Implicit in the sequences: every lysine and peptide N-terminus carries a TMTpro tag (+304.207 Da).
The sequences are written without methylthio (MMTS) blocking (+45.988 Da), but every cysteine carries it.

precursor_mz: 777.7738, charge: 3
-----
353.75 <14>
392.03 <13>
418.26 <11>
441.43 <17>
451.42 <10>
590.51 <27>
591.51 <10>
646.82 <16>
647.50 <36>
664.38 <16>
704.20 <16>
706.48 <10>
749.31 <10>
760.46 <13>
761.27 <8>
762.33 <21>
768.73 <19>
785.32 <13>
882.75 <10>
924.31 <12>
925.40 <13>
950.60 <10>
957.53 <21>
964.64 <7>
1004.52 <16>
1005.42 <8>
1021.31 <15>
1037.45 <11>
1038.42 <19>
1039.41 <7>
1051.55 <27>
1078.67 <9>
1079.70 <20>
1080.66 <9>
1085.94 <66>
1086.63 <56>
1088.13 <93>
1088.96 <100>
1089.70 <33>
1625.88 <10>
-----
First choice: LSQELEYLTEDVKR
Confidence in the match: very strong
Modified residues: only the fixed ones | Elemental formula: C91[13C]14H173N21[15N]4O33 | Theoretical neutral mass: 2330.2979 Da | Share of listed intensity explained: 21% | Cleavages seen: 6 of 13 | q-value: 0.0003 | Neutral mass: 2330.300 Da | Stretches of unproven order: S2-E4, L5-E6, Y7-L8, E10-D11, V12-R14
Matched peaks: 706.48 (y3), 353.75 (y3 2+), 950.60 (y5), 1051.55 (y6), 664.38 (y8 2+), 785.32 (y10 2+), 957.53 (y13 2+), 418.26 (b1), 762.33 (b4), 1004.52 (b6), 1625.88 (b11), 1005.42 (b6 M+1)

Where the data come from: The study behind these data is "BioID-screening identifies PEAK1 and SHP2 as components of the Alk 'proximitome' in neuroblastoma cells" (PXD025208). Sample origin: Homo sapiens. The study used BioID proximity labelling to identify proteins near the receptor tyrosine kinase ALK in neuroblastoma cells. Cells expressing inducible ALK-BirA* fusions were stimulated with ALKAL ligands with or without the ALK inhibitor lorlatinib. Biotinylated proteins were pulled down and quantified by TMT multiplexing. Recorded for this sample: strain: neuroblastoma cell line expressing inducible ALK-BirA*; material: cells; extract: streptavidin pull-down of biotinylated proteins. Digestion enzyme: trypsin. Spectra were acquired by CID fragmentation; the instrument was Orbitrap Fusion Lumos. Fragments were measured at unit resolution, so match them within 0.5 m/z.